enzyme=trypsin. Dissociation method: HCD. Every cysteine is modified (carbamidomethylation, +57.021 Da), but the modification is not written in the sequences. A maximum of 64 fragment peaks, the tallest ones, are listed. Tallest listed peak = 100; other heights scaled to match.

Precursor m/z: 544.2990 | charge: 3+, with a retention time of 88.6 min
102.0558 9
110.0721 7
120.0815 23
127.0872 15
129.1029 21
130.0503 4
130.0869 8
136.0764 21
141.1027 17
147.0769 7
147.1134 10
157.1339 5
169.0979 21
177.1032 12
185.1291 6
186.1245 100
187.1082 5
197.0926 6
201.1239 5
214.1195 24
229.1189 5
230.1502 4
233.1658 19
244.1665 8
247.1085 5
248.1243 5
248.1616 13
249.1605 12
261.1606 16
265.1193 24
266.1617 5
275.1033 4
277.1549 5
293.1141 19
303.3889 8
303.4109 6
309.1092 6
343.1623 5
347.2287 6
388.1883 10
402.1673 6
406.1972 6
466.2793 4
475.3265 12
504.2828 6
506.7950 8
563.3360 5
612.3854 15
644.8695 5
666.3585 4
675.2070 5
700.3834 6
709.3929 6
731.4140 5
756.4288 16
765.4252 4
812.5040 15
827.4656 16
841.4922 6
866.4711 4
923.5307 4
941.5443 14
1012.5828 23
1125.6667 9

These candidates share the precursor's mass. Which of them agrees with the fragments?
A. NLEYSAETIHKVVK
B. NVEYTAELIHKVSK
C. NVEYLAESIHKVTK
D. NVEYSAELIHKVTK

NVEYLAESIHKVTK, labeled C.

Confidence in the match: near certain
Annotation: 186.1245 is a2, 265.1193 is int. EY-CO, 214.1195 is b2, 1012.5828 is y9, 136.0764 is imm(Y), 129.1029 is y1-H2O, 293.1141 is int. EY, 612.3854 is y5, 812.5040 is y7, 941.5443 is y8, 248.1616 is y2, 249.1605 is int. YL-CO, 475.3265 is y4, 147.1134 is y1, 388.1883 is int. EYL-H2O, 1125.6667 is y10, 102.0558 is imm(E), 506.7950 is y9(2+), 130.0869 is y1-NH3, 110.0721 is imm(H), 709.3929 is y12(2+), 347.2287 is y3, 197.0926 is b2-NH3, 185.1291 is int. LA, 406.1972 is int. EYL, 700.3834 is y12-H2O(2+), 563.3360 is y10(2+), 201.1239 is int. SI, 277.1549 is int. YL, 266.1617 is int. HK, 343.1623 is b3, 644.8695 is y11(2+), 229.1189 is int. VE, 157.1339 is int. LA-CO, 466.2793 is int. SIHK, 230.1502 is y2-H2O, 275.1033 is int. EY-H2O, 923.5307 is y8-H2O